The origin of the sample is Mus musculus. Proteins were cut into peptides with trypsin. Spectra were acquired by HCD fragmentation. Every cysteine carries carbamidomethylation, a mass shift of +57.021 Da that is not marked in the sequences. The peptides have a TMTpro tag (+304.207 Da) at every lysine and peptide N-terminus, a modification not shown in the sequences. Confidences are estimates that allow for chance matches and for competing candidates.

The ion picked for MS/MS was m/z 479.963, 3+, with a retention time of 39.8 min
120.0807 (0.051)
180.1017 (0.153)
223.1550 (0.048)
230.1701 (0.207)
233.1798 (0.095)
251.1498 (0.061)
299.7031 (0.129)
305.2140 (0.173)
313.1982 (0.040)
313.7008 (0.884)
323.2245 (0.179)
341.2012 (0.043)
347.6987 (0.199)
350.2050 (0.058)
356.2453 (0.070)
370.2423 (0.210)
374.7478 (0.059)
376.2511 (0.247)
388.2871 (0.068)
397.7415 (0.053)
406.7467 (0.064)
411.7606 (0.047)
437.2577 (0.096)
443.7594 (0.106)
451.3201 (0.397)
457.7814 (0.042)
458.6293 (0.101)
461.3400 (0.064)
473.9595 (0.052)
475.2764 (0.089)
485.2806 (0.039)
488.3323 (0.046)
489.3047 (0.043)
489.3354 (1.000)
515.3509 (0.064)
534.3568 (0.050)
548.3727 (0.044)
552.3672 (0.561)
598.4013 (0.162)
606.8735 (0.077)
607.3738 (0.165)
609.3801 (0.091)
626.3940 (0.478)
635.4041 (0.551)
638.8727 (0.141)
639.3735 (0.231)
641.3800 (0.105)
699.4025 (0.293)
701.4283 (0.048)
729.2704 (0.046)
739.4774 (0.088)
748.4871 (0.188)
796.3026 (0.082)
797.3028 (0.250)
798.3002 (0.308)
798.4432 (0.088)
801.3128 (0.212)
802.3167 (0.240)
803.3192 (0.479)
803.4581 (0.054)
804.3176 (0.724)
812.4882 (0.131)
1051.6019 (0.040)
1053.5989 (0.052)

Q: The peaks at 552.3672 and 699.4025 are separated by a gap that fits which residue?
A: Observed 147.0353, residue mass 147.0354, matched to methionine (M) with oxidation.

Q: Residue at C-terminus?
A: Lysine, symbol K.

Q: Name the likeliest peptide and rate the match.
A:
1) ALHLM(ox)TK: very strong, 99%

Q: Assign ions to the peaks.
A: 223.1550 (int. LH-CO), 251.1498 (int. LH), 305.2140 (tag ion), 313.7008 (b3++), 341.2012 (y3-H2O++), 350.2050 (y3++), 370.2423 (b4++), 374.7478 (y4-CH4SO++), 376.2511 (b1), 397.7415 (y4-H2O++), 406.7467 (y4++), 443.7594 (b5++), 451.3201 (y1), 458.6293 (prec-CH4SO+++), 461.3400 (a2), 473.9595 (prec-H2O+++), 475.2764 (y5++), 485.2806 (b6-H2O++), 489.3354 (b2), 534.3568 (y2-H2O), 552.3672 (y2), 598.4013 (a3), 626.3940 (b3), 635.4041 (y3-CH4SO), 699.4025 (y3), 739.4774 (b4), 748.4871 (y4-CH4SO), 812.4882 (y4)

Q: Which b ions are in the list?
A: b1, b2, b3, b4 and b5.

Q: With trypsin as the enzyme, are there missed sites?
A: None present.